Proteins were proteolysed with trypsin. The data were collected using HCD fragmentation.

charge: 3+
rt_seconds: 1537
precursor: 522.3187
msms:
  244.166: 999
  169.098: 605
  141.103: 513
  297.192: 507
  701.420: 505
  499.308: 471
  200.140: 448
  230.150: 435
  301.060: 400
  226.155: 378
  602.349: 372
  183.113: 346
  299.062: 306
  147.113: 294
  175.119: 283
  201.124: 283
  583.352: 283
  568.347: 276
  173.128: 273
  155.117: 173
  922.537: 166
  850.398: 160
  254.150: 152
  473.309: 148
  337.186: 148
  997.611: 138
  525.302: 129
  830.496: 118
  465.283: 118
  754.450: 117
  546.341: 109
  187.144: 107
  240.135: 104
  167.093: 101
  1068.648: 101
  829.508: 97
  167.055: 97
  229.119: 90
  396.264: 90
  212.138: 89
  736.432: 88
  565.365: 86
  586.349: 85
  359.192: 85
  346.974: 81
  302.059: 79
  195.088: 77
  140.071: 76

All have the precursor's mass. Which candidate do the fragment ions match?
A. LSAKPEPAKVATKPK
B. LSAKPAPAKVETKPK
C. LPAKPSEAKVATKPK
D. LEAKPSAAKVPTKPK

Candidate B: LSAKPAPAKVETKPK. A count of matched b and y ions gives 7 for A, 13 for B, 4 for C and 3 for D.

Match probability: 0.99
Annotation: {"147.113": "y1", "244.166": "y2", "473.309": "y4", "602.349": "y5", "701.420": "y6", "829.508": "y7", "997.611": "y9", "499.308": "y9^2+", "1068.648": "y10", "583.352": "y11^2+", "201.124": "b2", "568.347": "b6", "736.432": "b8", "226.155": "y2-H2O", "183.113": "b2-H2O", "254.150": "b3-H2O", "173.128": "a2", "141.103": "int(PA-CO)", "169.098": "int(PA)", "200.140": "int(AK)", "212.138": "int(TK-H2O)", "229.119": "int(VE)", "230.150": "int(TK)", "240.135": "int(APA)", "297.192": "int(AKP)", "337.186": "int(PAPA)", "359.192": "int(ETK)", "396.264": "int(PAKV)", "465.283": "int(PAPAK)", "525.302": "int(PAKVE)"}